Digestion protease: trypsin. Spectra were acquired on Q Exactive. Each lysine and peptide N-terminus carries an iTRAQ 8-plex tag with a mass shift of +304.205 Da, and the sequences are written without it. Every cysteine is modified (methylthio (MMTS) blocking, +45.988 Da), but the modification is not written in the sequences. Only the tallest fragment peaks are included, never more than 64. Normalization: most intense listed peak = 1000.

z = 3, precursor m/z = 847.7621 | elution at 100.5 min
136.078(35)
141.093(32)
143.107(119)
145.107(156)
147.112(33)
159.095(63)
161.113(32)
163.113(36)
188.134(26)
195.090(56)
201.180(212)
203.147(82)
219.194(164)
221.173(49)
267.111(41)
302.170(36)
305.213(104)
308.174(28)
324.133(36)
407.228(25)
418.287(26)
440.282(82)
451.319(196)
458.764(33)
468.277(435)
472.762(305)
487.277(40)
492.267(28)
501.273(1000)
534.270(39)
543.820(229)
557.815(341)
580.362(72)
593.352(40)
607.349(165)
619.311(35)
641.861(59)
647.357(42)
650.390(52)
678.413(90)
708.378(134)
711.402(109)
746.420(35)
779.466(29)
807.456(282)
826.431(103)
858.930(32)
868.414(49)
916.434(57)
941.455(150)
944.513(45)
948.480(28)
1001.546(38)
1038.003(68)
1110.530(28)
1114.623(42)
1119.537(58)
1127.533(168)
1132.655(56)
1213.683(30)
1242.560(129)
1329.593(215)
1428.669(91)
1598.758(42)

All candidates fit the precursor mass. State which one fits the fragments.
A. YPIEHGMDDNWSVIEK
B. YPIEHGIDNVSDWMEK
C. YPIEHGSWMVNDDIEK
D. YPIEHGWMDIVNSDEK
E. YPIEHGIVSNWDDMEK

(E)
Count the b and y ions that match: 10 for A, 12 for B, 9 for C, 9 for D and 17 for E.

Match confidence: high, 90%
Explained peaks: b6++ = 501.273, b1 = 468.277, b7++ = 557.815, b5++ = 472.762, b4 = 807.456, y1 = 451.319, y6 = 1127.533, b8++ = 607.349, y5 = 941.455, y3 = 711.402, whole tag = 305.213, y4 = 826.431, b3 = 678.413, a1 = 440.282, y2 = 580.362, b9-H2O++ = 641.861, b5 = 944.513, b7 = 1114.623, internal EH = 267.111, internal PIEHG = 534.270, b6 = 1001.546, internal EHG = 324.133, immonium Y = 136.078, b8 = 1213.683, a4 = 779.466, b6-H2O++ = 492.267, internal HGI = 308.174